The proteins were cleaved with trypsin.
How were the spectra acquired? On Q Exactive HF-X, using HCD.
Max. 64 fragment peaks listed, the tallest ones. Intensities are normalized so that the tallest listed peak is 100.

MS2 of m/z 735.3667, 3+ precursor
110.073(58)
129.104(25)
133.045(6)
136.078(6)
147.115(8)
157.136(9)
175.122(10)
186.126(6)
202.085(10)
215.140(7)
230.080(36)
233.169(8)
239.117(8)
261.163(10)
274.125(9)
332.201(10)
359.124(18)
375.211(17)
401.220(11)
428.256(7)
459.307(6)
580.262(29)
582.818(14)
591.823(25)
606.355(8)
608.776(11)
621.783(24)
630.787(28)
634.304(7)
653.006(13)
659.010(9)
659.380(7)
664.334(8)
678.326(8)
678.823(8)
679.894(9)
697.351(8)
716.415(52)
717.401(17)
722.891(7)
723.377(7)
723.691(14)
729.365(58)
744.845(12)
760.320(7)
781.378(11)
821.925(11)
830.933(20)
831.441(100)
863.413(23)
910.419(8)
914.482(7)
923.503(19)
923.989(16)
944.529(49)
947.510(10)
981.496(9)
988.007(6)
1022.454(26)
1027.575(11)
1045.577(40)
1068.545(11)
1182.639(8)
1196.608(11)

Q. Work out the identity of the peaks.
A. immonium H = 110.073, immonium Y = 136.078, y1 = 175.122, int(GK) = 186.126, a2 = 202.085, int(TL) = 215.140, b2 = 230.080, int(HT) = 239.117, b3 = 359.124, b10++ = 580.262, y12-H2O++ = 582.818, y12++ = 591.823, b11-H2O++ = 621.783, b11++ = 630.787, y19+++ = 659.010, b12-H2O++ = 678.326, b12-NH3++ = 678.823, y20+++ = 697.351, y8 = 716.415, y14++ = 722.891, parent-H2O+++ = 729.365, b13++ = 744.845, b7 = 760.320, y16-H2O++ = 821.925, y16++ = 830.933, y9 = 831.441, y18-H2O++ = 914.482, y10 = 944.529, y19++ = 988.007, b9 = 1022.454, y11-H2O = 1027.575, y11 = 1045.577, y12 = 1182.639

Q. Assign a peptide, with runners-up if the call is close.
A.
1. NDEGKTDYVHTLN(deam)GSGLAVGR [99%]